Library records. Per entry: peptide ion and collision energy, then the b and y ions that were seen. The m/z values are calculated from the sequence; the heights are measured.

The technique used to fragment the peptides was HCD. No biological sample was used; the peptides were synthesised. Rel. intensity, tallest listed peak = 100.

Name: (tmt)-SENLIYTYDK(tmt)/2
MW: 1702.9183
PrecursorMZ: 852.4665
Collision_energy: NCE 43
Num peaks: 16
317.202 29 b1
376.276 88 y1
446.245 42 b2
491.303 15 y2
560.288 100 b3
654.366 14 y3
673.372 71 b4
755.414 15 y4
786.456 33 b5
918.477 16 y5
949.519 10 b6
1031.561 5 y6
1050.567 3 b7
1144.645 2 y7
1258.688 1 y8
1328.657 2 b9

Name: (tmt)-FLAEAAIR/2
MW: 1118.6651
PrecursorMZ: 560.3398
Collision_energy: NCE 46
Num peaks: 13
175.119 97 y1
288.203 9 y2
359.240 6 y3
377.239 53 b1
430.277 41 y4
490.323 45 b2
559.320 7 y5
561.360 54 b3
630.357 13 y6
690.402 100 b4
743.441 15 y7
761.440 53 b5
832.477 12 b6

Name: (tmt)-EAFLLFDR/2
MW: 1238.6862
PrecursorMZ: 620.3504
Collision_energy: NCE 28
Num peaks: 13
175.119 98 y1
290.146 4 y2
359.213 20 b1
430.250 7 b2
437.214 4 y3
550.298 6 y4
577.318 15 b3
690.402 36 b4
803.486 46 b5
810.451 9 y6
881.488 25 y7
950.555 15 b6
1065.582 100 b7

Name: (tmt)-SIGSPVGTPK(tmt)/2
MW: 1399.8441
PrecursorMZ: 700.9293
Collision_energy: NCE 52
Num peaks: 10
317.202 100 b1
376.276 21 y1
430.286 19 b2
473.328 47 y2
487.308 28 b3
574.340 21 b4
631.398 3 y4
671.393 1 b5
770.461 2 b6
827.482 3 b7

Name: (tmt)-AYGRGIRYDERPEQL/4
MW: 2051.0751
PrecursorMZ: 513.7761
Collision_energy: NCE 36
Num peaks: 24
132.102 15 y1
260.160 3 y2
301.207 16 b1
335.205 12 b7 3+
339.200 12 b4 2+
367.711 3 b5 2+
424.253 5 b6 2+
427.902 100 b9 3+
459.237 3 y11 3+
464.271 11 b2
470.916 13 b10 3+
486.256 49 y4
511.271 4 y12 3+
521.292 9 b3
522.949 6 b11 3+
530.278 4 y13 3+
598.315 27 b13 3+
641.001 3 b14 3+
641.349 15 b9 2+
642.357 12 y5
688.352 13 y11 2+
705.870 4 b10 2+
734.415 5 b5
771.400 23 y6

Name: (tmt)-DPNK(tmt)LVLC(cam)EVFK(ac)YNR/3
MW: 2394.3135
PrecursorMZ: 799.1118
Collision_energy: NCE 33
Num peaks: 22
175.119 13 y1
345.197 82 b1
452.225 6 y3
457.279 20 b4 2+
513.821 64 b5 2+
563.355 94 b6 2+
619.897 54 b7 2+
622.331 8 y4
699.913 14 b8 2+
764.434 35 b9 2+
769.399 21 y5
813.968 37 b10 2+
868.468 15 y6
887.502 19 b11 2+
920.521 8 y12 2+
972.555 19 b12 2+
997.510 12 y7
1026.069 100 y14 2+
1111.108 7 b14 2+
1157.541 20 y8
1270.625 26 y9
1369.693 12 y10

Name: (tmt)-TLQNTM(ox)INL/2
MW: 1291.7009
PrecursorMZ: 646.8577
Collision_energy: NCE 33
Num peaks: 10
132.102 6 y1
246.145 44 y2
331.218 8 b1
444.302 21 b2
506.264 8 y4
572.361 63 b3
686.403 54 b4
787.451 49 b5
934.487 100 b6
1047.571 28 b7

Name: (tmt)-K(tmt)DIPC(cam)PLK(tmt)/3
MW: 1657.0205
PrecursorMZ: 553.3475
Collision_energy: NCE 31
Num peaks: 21
293.710 6 y3 2+
294.218 3 b1 2+
351.731 100 b2 2+
373.725 2 y4 2+
376.276 12 y1
408.273 51 b3 2+
422.252 13 y5 2+
456.800 8 b4 2+
489.360 3 y2
536.307 2 y7 2+
536.815 32 b5 2+
585.341 1 b6 2+
586.413 42 y3
587.428 11 b1
641.883 3 b7 2+
702.455 10 b2
746.443 7 y4
815.539 11 b3
843.496 32 y5
956.580 11 y6
1072.623 2 b5

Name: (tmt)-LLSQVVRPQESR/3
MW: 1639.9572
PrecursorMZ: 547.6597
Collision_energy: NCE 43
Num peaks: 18
175.119 76 y1
262.151 100 y2
308.656 11 y5 2+
343.254 49 b1
391.194 9 y3
456.338 46 b2
485.775 6 y8 2+
513.337 18 b7 2+
519.252 9 y4
543.370 36 b3
593.320 11 y10 2+
616.305 81 y5
625.893 9 b9 2+
649.862 12 y11 2+
671.429 63 b4
690.414 17 b10 2+
770.497 22 b5
869.566 12 b6

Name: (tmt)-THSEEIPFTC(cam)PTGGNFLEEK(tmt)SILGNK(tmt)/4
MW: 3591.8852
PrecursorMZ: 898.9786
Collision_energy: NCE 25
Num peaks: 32
376.276 2 y1
407.201 21 b5 2+
463.743 21 b6 2+
512.269 10 b7 2+
547.340 6 y3
585.803 12 b8 2+
636.327 12 b9 2+
660.424 8 y4
673.924 2 y8 2+
716.342 10 b10 2+
721.412 27 y16 3+
738.445 4 y9 2+
774.756 12 y17 3+
794.987 6 y10 2+
808.438 4 y18 3+
813.394 13 b5
815.393 2 b12 2+
868.522 2 y11 2+
889.812 48 y20 3+
926.478 77 b6
929.436 2 b15 2+
954.054 6 y13 2+
982.565 12 y14 2+
1033.088 8 y15 2+
1081.615 100 y16 2+
1161.630 19 y17 2+
1170.599 10 b8
1212.154 12 y18 2+
1271.647 6 b9
1285.688 4 y19 2+
1334.214 13 y20 2+
1431.678 6 b10

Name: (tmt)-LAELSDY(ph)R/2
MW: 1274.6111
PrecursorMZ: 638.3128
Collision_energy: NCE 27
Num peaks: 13
175.119 7 y1
343.254 11 b1
414.291 5 b2
418.149 100 y2
543.334 7 b3
620.208 2 y4
656.418 3 b4
733.292 3 y5
743.450 1 b5
858.477 25 b6
862.334 1 y6
933.371 2 y7
1101.507 1 b7

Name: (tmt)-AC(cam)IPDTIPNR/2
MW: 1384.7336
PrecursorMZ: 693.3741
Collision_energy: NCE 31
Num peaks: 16
175.119 13 y1
301.207 15 b1
386.215 18 y3
461.238 22 b2
499.299 3 y4
574.322 35 b3
600.346 100 y5
671.375 16 b4
715.373 2 y6
786.402 79 b5
812.426 37 y7
887.449 16 b6
925.510 7 y8
1000.534 28 b7
1085.541 16 y9
1211.629 6 b9

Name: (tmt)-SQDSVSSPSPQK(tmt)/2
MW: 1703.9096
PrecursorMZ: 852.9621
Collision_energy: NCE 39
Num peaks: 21
317.202 21 b1
376.276 47 y1
445.261 19 b2
504.334 5 y2
560.288 86 b3
601.387 100 y3
647.320 42 b4
688.419 13 y4
746.388 34 b5
785.472 63 y5
833.420 29 b6
872.504 23 y6
920.452 30 b7
959.536 30 y7
1017.505 2 b8
1058.604 6 y8
1104.537 16 b9
1145.636 18 y9
1260.663 5 y10
1329.648 4 b11
1388.722 2 y11

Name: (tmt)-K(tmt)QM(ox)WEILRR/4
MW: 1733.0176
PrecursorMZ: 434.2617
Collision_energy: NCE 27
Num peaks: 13
175.119 43 y1
222.656 4 y3 2+
279.198 100 y4 2+
294.218 13 b1 2+
331.220 5 y2
358.247 19 b2 2+
431.765 44 b3 2+
444.304 17 y3
520.643 24 b8 3+
524.804 25 b4 2+
589.326 38 b5 2+
645.868 3 b6 2+
686.431 3 y5